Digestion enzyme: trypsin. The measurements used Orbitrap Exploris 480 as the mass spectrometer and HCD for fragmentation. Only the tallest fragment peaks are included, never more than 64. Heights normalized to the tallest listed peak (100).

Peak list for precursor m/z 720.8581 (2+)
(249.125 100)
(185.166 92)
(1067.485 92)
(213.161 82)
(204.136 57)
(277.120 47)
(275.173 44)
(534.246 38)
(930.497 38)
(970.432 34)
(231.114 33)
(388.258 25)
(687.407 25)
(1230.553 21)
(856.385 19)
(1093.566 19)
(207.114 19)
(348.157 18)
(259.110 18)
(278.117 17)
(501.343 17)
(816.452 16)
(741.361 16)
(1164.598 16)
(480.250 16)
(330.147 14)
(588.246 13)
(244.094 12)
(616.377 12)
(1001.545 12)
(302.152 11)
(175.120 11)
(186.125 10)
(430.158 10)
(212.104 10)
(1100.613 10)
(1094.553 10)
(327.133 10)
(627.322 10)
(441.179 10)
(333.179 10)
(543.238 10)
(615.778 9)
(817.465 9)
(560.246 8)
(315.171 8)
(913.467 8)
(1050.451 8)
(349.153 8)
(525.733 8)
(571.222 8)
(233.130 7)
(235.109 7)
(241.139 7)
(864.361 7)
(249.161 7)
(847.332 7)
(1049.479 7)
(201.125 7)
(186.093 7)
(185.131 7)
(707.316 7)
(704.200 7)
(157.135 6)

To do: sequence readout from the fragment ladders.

Precursor neutral mass is 1439.702 Da (m/z 720.8581, charge state 2+).

Take water plus a proton (19.018) as the start and read the y series from the C-terminus:
y2 204.136: +185.118 = a mass that would fit G + K
y3 275.173: +71.037 = A
y4 388.258: +113.085 = L/I
y5 501.343: +113.085 = L/I
y6 616.377: +115.034 = D
y7 687.407: +71.030 = A
y8 816.452: +129.045 = E
y9 930.497: +114.045 = N
y10 1093.566: +163.069 = Y
y11 1164.598: +71.032 = A
Mass difference, last y ion to MH+: 276.11 = a mass that would fit E + F

b ions in order from the N-terminus, measured from a proton (1.007):
b2 277.120: +276.113 = a mass that would fit E + F
b3 348.157: +71.037 = A

Combined: <gap 276.113>AYNEADLLA<gap 185.118>. These steps give only the mass of each gap. Any L could be I.

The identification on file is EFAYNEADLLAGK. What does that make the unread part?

276.113 = EF (calculated 276.111)
185.118 = GK (calculated 185.116)
Whole peptide: calculated 1439.693 Da, measured 1439.702.

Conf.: confident, 99%
Identified fragments:
y_2-H2O	186.125
y_2	204.136
a_2	249.125
b_2-H2O	259.110
y_3	275.173
b_2	277.120
b_3-H2O	330.147
b_3	348.157
int AYN	349.153
y_4	388.258
int NEAD	430.158
y_5	501.343
y_6	616.377
y_7	687.407
y_8	816.452
y_9-NH3	913.467
y_9	930.497
y_10	1093.566
y_11	1164.598
Likely co-fragmented peptide: VLYPNDNFFEGK/2 at m/z 721.85, with b_2 213.161, y_3 333.179, y_4 480.250, y_5 627.322, y_6 741.361, y_7 856.385, y_8 970.432, y_9 1067.485, y_10 1230.553